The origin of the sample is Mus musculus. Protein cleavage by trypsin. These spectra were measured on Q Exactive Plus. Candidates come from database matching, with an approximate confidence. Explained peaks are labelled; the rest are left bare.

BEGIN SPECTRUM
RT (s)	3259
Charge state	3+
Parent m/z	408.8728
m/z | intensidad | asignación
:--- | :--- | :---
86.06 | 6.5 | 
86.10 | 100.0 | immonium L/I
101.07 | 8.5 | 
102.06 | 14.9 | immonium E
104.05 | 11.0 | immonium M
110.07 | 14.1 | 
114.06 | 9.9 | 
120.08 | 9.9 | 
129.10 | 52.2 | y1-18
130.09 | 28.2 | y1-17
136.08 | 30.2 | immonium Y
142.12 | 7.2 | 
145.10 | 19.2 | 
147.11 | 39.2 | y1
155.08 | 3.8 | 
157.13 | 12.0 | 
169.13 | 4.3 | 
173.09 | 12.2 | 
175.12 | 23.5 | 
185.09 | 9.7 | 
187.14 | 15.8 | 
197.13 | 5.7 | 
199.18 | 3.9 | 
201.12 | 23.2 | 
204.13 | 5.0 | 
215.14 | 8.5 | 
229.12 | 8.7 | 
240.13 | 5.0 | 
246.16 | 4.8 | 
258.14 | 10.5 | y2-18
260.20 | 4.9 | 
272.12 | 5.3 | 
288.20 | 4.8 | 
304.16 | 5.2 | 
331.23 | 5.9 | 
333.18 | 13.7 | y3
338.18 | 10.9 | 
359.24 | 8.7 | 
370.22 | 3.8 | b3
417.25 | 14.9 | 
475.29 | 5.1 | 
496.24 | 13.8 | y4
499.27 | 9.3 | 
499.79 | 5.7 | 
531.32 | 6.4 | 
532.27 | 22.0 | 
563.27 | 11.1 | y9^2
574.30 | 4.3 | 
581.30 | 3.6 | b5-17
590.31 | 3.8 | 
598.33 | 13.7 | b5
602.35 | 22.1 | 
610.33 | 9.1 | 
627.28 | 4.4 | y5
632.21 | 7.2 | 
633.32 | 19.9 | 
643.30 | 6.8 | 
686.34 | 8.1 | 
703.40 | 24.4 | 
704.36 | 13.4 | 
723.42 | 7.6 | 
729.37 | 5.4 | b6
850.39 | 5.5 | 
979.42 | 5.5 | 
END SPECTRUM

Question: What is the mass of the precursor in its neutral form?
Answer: 1223.597 Da, from (m/z − 1.00728) × 3.

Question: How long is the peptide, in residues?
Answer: It contains 10 residues.

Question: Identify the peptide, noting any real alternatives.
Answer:
* VNRLDMYGEK: 99%